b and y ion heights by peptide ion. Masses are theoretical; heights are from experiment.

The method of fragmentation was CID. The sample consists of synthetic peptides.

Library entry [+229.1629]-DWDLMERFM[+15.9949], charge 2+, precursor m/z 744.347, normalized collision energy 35
- 345.1971(23.1) b1
- 588.2895(23.1) b7^2
- 646.3034(100.0) b3
- 661.8237(30.8) b8^2
- 759.3875(7.7) b4
- 842.3899(61.5) y6
- 890.4280(7.7) b5
- 1019.4705(23.1) b6
- 1143.4962(15.4) y8

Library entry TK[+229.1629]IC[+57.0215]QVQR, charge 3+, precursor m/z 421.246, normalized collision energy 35
- 175.1190(24.7) y1
- 230.1601(9.6) b2^2
- 286.7021(4.1) b3^2
- 303.1775(13.7) y2
- 345.6712(41.1) y5^2
- 366.7174(15.1) b4^2
- 402.2459(100.0) y3
- 430.7467(5.5) b5^2
- 459.3128(79.4) b2
- 480.2809(8.2) b6^2
- 530.3045(42.5) y4
- 544.3102(12.3) b7^2
- 572.3969(31.5) b3
- 580.8422(4.1) y7^2
- 690.3351(27.4) y5
- 732.4276(1.4) b4
- 803.4193(5.5) y6

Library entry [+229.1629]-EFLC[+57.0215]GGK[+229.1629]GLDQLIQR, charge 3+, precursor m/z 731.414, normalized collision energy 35
- 303.1775(1.0) y2
- 359.2128(7.0) b1
- 416.2616(1.0) y3
- 506.2812(7.0) b2
- 529.3456(2.0) y4
- 619.3653(7.0) b3
- 625.8520(9.0) b7^2
- 650.4009(2.0) y9^2
- 654.3627(4.0) b8^2
- 657.4042(47.0) y5
- 678.9117(3.0) y10^2
- 707.4224(6.0) y11^2
- 710.9048(11.0) b9^2
- 768.4183(100.0) b10^2
- 772.4312(3.0) y6
- 779.3959(5.0) b4
- 787.4377(10.0) y12^2
- 832.4475(20.0) b11^2
- 836.4174(2.0) b5
- 843.9797(8.0) y13^2
- 885.5153(2.0) y7
- 888.9896(22.0) b12^2
- 893.4388(1.0) b6
- 917.5140(21.0) y14^2
- 942.5367(5.0) y8
- 945.5316(13.0) b13^2
- 1009.5609(17.0) b14^2

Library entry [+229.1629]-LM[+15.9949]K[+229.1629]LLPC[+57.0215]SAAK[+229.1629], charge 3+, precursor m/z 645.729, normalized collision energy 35
- 343.2543(3.0) b1
- 376.2757(8.0) y1
- 424.2774(3.0) b3^2
- 431.7363(15.0) y6^2
- 447.3128(8.0) y2
- 480.8195(22.0) b4^2
- 488.2784(2.0) y7^2
- 490.2897(2.0) b2
- 518.3500(6.0) y3
- 537.3615(100.0) b5^2
- 585.8879(3.0) b6^2
- 605.3820(12.0) y4
- 665.9032(5.0) b7^2
- 709.4192(7.0) b8^2
- 723.4493(3.0) y9^2
- 744.9377(3.0) b9^2
- 765.4127(9.0) y5
- 780.4563(3.0) b10^2
- 796.9670(3.0) y10^2
- 862.4654(74.0) y6
- 960.6317(1.0) b4
- 975.5494(4.0) y7
- 1073.7157(6.0) b5

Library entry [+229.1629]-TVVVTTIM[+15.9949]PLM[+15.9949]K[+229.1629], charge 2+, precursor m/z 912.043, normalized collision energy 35
- 331.2179(1.0) b1
- 376.2757(1.0) y1
- 430.2863(2.0) b2
- 529.3547(5.0) b3
- 628.4232(5.0) b4
- 729.4708(3.0) b5
- 733.4479(5.0) y4
- 830.5185(3.0) b6
- 880.4833(100.0) y5
- 943.6025(3.0) b7
- 993.5674(1.0) y6
- 1090.6379(4.0) b8
- 1094.6151(1.0) y7
- 1195.6628(2.0) y8
- 1294.7312(2.0) y9

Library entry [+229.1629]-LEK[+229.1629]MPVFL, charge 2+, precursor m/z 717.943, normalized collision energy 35
- 279.1703(2.0) y2
- 343.2543(7.0) b1
- 472.2969(9.0) b2
- 475.2915(3.0) y4
- 480.8013(27.0) b4^2
- 529.3276(18.0) b5^2
- 578.8619(100.0) b6^2
- 606.3320(4.0) y5
- 652.3961(63.0) b7^2
- 829.5547(6.0) b3
- 960.5953(13.0) b4
- 963.5899(7.0) y6
- 1092.6324(7.0) y7
- 1156.7164(2.0) b6

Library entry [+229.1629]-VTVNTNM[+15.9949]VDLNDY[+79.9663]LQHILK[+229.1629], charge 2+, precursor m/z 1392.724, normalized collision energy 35
- 430.2863(4.0) b2
- 489.3598(30.0) y2
- 529.3547(12.0) b3
- 602.4438(16.0) y3
- 643.3976(11.0) b4
- 739.5027(19.0) y4
- 744.4453(14.0) b5
- 840.9316(5.0) y11^2
- 858.4882(25.0) b6
- 867.5613(15.0) y5
- 890.4658(7.0) y12^2
- 963.9835(10.0) y13^2
- 980.6454(8.0) y6
- 1005.5236(11.0) b7
- 1021.0050(15.0) y14^2
- 1071.5288(6.0) y15^2
- 1092.0057(20.0) b16^2
- 1104.5920(30.0) b8
- 1128.5503(13.0) y16^2
- 1148.5477(11.0) b17^2
- 1178.0845(9.0) y17^2
- 1205.0897(23.0) b18^2
- 1219.6190(100.0) b9
- 1223.6750(59.0) y7
- 1228.6083(31.0) y18^2
- 1332.7031(41.0) b10
- 1338.7020(68.0) y8
- 1446.7460(12.0) b11
- 1452.7450(28.0) y9
- 1561.7729(31.0) b12
- 1565.8290(96.0) y10
- 1680.8560(29.0) y11
- 1779.9243(11.0) y12
- 1804.8026(3.0) b13
- 1917.8867(8.0) b14
- 1926.9597(5.0) y13

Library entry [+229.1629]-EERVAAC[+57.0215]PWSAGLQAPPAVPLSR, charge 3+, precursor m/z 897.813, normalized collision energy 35
- 359.2128(2.0) b1
- 370.2267(3.0) y7^2
- 418.7531(14.0) y8^2
- 454.2716(1.0) y9^2
- 472.2878(17.0) y4
- 488.2554(2.0) b2
- 523.2686(2.0) b7^2
- 571.3562(4.0) y5
- 642.3933(4.0) y6
- 664.8346(11.0) b9^2
- 682.3882(1.0) y14^2
- 708.3506(14.0) b10^2
- 739.4461(14.0) y7
- 743.8691(23.0) b11^2
- 772.3799(37.0) b12^2
- 814.4620(3.0) b5
- 823.9543(3.0) y16^2
- 828.9219(38.0) b13^2
- 836.4988(100.0) y8
- 885.4991(7.0) b6
- 907.5359(28.0) y9
- 928.4697(75.0) b15^2
- 976.9962(6.0) b16^2
- 1024.5409(1.0) y20^2
- 1025.5225(1.0) b17^2
- 1035.5946(18.0) y10
- 1045.5298(7.0) b7
- 1061.0410(9.0) b18^2
- 1102.5914(4.0) y21^2
- 1110.5753(24.0) b19^2
- 1148.6786(4.0) y11
- 1159.1017(2.0) b20^2
- 1167.1128(4.0) y22^2
- 1205.7001(13.0) y12
- 1215.6437(2.0) b21^2
- 1259.1597(2.0) b22^2
- 1276.7372(5.0) y13
- 1328.6619(4.0) b9
- 1363.7692(4.0) y14
- 1415.6938(2.0) b10
- 1486.7310(3.0) b11
- 1543.7524(2.0) b12
- 1656.8365(3.0) b13
- 1784.8951(1.0) b14
- 1855.9323(8.0) b15

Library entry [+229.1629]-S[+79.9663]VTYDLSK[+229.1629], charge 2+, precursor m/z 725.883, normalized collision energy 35
- 376.2757(29.0) y1
- 397.1686(16.0) b1
- 463.3078(21.0) y2
- 478.2685(2.0) y6^2
- 496.2370(1.0) b2
- 576.3918(100.0) y3
- 597.2847(6.0) b3
- 691.4188(28.0) y4
- 760.3480(5.0) b4
- 854.4821(24.0) y5
- 875.3749(50.0) b5
- 955.5298(31.0) y6
- 988.4590(9.0) b6
- 1054.5981(28.0) y7
- 1075.4910(5.0) b7

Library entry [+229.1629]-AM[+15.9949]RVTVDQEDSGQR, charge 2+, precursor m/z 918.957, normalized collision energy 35
- 447.2310(81.8) y4
- 448.2427(9.1) b2
- 562.2579(9.1) y5
- 819.3591(100.0) y7
- 1018.5553(63.6) b7
- 1390.6833(36.4) b10

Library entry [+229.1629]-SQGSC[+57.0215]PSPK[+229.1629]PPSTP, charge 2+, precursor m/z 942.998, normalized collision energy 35
- 317.2022(2.0) b1
- 401.2031(3.0) y4
- 445.2608(4.0) b2
- 498.2558(34.0) y5
- 502.2823(3.0) b3
- 589.3143(6.0) b4
- 694.3738(59.0) b9^2
- 720.8713(18.0) y12^2
- 742.9002(8.0) b10^2
- 749.3450(21.0) b5
- 784.9006(2.0) y13^2
- 834.9426(37.0) b12^2
- 846.3977(2.0) b6
- 855.5137(4.0) y6
- 885.4664(100.0) b13^2
- 933.4297(12.0) b7
- 952.5665(5.0) y7
- 1039.5985(2.0) y8
- 1136.6512(14.0) y9
- 1296.6819(3.0) y10
- 1383.7140(1.0) y11
- 1387.7404(46.0) b9
- 1440.7355(3.0) y12

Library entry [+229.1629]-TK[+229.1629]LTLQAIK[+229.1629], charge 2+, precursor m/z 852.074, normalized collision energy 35
- 331.2179(8.0) b1
- 376.2757(100.0) y1
- 489.3598(33.0) y2
- 508.3494(4.0) b5^2
- 560.3969(38.0) y3
- 572.3787(12.0) b6^2
- 607.8973(47.0) b7^2
- 664.4393(26.0) b8^2
- 686.9683(35.0) y8^2
- 688.4758(43.0) b2
- 801.5599(56.0) b3
- 902.6075(49.0) b4
- 1015.6916(48.0) b5
- 1143.7501(38.0) b6
- 1214.7872(70.0) b7
- 1327.8713(84.0) b8
- 1372.9292(8.0) y8